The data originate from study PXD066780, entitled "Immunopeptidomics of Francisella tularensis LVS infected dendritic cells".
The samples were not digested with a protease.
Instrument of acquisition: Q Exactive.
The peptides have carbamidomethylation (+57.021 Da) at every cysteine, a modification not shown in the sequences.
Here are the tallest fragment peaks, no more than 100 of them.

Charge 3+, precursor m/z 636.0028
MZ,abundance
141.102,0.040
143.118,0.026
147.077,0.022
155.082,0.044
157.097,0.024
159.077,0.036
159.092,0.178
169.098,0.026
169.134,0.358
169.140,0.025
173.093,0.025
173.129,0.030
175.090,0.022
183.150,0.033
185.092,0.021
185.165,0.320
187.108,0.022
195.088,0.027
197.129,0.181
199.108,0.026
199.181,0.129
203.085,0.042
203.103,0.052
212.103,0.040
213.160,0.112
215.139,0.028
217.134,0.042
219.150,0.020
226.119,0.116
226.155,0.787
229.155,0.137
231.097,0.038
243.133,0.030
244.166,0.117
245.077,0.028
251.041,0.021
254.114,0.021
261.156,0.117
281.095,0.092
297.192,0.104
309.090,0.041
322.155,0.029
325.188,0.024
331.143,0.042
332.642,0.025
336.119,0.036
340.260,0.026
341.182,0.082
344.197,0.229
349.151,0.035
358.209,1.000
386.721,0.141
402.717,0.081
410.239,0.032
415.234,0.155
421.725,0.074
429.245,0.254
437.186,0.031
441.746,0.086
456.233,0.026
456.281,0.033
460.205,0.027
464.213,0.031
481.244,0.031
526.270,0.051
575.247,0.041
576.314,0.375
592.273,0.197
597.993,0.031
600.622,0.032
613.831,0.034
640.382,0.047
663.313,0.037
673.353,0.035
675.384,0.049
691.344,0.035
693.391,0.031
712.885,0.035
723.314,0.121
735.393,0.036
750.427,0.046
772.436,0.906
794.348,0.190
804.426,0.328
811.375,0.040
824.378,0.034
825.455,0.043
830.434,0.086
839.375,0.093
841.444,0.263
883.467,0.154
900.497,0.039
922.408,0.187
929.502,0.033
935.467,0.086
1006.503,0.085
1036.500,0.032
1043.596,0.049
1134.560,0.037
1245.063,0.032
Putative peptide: LVKDGYQMAQPVFAPKN
Assignment confidence: 99%
Modifications: none
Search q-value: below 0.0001
From protein: Macrophage colony-stimulating factor 1 receptor (Csf1r, P09581)
Taxon: Mus musculus
Neutral mass: 1904.987 Da
Stretches of unproven order: L1-V2, K3-D4, G5-Q7, K16-N17
Fragment matches: 261.156 = y2 | 358.209 = y3 | 429.245 = y4 | 576.314 = y5 | 675.384 = y6 | 772.436 = y7 | 386.721 = y7^2+ | 900.497 = y8 | 213.160 = b2 | 456.281 = b4 | 804.426 = b7 | 402.717 = b7^2+ | 935.467 = b8 | 1006.503 = b9 | 1134.560 = b10 | 341.182 = y3-NH3 | 883.467 = y8-NH3 | 185.165 = a2 | 141.102 = internal AP-CO | 169.098 = internal AP | 169.134 = internal PV-CO | 175.090 = internal MA-CO | 197.129 = internal PV | 203.085 = internal MA | 226.119 = internal QP | 226.155 = internal PK | 297.192 = internal APK | 325.188 = internal QPV | 331.143 = internal QMA | 336.119 = internal DGY | 344.197 = internal PVF | 349.151 = internal GYQ | 415.234 = internal PVFA | 464.213 = internal KDGY | 640.382 = internal PVFAPK